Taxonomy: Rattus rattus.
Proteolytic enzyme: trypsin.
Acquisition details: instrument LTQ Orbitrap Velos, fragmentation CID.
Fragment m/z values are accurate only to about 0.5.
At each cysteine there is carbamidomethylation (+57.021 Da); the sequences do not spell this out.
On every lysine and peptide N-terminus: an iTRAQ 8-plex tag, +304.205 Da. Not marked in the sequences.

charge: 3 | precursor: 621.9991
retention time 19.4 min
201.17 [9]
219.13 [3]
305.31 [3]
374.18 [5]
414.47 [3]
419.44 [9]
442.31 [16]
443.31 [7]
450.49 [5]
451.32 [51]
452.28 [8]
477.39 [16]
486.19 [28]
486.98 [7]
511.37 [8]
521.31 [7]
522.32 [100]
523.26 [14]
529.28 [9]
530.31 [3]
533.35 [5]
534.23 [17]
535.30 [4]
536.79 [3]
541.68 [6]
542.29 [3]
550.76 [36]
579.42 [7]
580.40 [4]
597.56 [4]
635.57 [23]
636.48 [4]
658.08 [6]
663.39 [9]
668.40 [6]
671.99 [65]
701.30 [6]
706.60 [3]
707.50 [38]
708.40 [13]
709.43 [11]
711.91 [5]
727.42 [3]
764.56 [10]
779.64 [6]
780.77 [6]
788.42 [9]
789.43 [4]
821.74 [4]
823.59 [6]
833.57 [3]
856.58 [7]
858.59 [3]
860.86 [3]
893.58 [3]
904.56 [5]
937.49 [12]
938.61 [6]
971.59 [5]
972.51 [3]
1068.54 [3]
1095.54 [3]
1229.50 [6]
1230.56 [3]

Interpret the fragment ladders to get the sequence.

In neutral form, the 3+ precursor at m/z 621.9991 has a mass of 1862.975 Da.

y-ion ladder, read starting at the C-terminus, from H2O plus a proton (19.018):
y1 451.32: +432.30 = K(+304.21)
y2 522.32: +71.00 = A
y3 635.57: +113.25 = L/I
y4 764.56: +128.99 = E
y5 893.58: +129.02 = E
From: last y ion; to: whole peptide (MH+); difference: 970.40 = an open gap

b-ion series, N-terminus onward, starting at 1.007 (a proton):
b1 442.31: +441.30 = H with the terminal +304.21
b2 529.28: +86.97 = S
b4 727.42: +198.14 = tentatively P + T, or V + V, order unknown
b5 856.58: +129.16 = E
b6 971.59: +115.01 = D
b8 1229.50: +257.91 = a mass that would fit E + E
The gap from the last b ion to the whole peptide (MH+, less water) is 616.47, which corresponds to an open gap

Together the steps give HS(198.14 Da)EDEELAK, with each open stretch written as its mass. L = Leu or Ile.

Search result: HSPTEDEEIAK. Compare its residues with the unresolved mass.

- PT: calculated 198.100, observed 198.14
Calculated mass 1862.984 Da; observed 1862.975 Da.

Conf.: 0.99
Peak annotations: 451.32 y1+ | 522.32 y2+ | 635.57 y3+ | 764.56 y4+ | 893.58 y5+ | 668.40 y9++ | 711.91 y10++ | 442.31 b1+ | 529.28 b2+ | 727.42 b4+ | 856.58 b5+ | 971.59 b6+ | 486.19 b6++ | 550.76 b7++ | 1229.50 b8+ | 671.99 b9++ | 707.50 b10++ | 511.37 b2-H2O+ | 477.39 b6-H2O++ | 452.28 y1+ 13C | 523.26 y2+ 13C | 530.31 b2+ 13C | 636.48 y3+ 13C | 972.51 b6+ 13C | 1230.56 b8+ 13C